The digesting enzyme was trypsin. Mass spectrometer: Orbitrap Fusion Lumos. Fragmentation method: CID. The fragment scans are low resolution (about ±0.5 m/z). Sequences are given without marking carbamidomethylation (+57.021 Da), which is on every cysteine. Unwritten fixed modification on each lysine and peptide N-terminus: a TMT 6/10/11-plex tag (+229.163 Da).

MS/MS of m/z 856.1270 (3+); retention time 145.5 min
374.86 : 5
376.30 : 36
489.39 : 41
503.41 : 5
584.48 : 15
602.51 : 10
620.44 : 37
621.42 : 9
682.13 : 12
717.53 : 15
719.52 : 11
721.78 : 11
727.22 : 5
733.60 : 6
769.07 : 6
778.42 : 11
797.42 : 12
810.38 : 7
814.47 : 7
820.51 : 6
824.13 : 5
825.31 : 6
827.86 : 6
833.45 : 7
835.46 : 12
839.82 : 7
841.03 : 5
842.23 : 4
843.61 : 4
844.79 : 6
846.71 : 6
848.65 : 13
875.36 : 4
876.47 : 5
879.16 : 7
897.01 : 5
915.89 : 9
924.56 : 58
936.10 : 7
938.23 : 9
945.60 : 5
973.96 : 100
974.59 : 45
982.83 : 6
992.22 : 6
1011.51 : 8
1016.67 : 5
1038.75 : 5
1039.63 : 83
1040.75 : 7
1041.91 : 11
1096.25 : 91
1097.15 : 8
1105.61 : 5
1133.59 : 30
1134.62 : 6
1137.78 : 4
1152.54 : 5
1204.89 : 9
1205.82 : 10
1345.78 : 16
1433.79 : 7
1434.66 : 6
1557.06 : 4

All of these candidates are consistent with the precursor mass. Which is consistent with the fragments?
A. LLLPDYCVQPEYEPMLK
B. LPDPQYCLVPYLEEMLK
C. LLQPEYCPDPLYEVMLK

Option C. Looking at matched b and y ions, we get 6 for A, 4 for B and 16 for C.

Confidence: 99%
Fragment assignments: 376.30 -> y1, 489.39 -> y2, 584.48 -> b3, 602.51 -> y8-H2O^2 or y3-H2O, 620.44 -> y3, 621.42 -> y3 M+1, 717.53 -> y10^2, 719.52 -> y4, 721.78 -> b10^2, 778.42 -> b11^2, 797.42 -> y11^2, 848.65 -> y5, 879.16 -> y12^2, 924.56 -> b13^2, 945.60 -> a6, 973.96 -> b14^2, 992.22 -> y14^2, 1011.51 -> y6, 1039.63 -> b15^2, 1096.25 -> b16^2, 1105.61 -> a7, 1133.59 -> b7, 1134.62 -> b7 M+1, 1345.78 -> b9, 1433.79 -> y10, 1434.66 -> y10 M+1